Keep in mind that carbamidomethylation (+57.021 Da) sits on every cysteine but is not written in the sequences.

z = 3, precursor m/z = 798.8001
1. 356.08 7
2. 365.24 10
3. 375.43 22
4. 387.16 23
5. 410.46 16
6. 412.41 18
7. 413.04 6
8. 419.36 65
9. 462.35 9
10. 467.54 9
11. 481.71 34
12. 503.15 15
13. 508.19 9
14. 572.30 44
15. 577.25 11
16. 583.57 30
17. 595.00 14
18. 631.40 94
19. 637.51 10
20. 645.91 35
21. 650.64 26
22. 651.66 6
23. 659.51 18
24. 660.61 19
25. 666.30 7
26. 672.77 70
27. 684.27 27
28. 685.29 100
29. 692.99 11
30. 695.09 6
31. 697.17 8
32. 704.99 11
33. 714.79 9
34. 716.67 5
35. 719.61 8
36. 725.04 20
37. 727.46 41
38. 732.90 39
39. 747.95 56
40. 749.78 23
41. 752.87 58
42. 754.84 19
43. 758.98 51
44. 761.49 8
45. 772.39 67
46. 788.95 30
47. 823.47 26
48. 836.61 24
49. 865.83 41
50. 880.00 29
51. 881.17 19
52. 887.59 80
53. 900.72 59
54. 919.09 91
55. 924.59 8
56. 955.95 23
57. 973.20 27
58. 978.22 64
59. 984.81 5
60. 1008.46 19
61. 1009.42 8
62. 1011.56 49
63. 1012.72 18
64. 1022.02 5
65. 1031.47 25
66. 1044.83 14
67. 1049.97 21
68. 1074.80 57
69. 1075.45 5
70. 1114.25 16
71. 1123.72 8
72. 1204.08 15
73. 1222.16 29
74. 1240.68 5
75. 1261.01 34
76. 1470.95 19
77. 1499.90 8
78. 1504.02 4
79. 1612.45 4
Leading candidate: unidentified
Measured neutral mass: 2393.378 Da

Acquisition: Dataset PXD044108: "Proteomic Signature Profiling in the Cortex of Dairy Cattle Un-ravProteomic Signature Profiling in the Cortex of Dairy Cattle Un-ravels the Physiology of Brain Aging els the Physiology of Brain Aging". Source species: Bos taurus. Sample conditions: material: brain cortex; health: healthy; treatment: aged (16-24 years). Proteolysis was carried out with trypsin. Instrument: LTQ Orbitrap (fragmentation by CID). Low-resolution MS/MS; allow 0.5 m/z on fragment masses.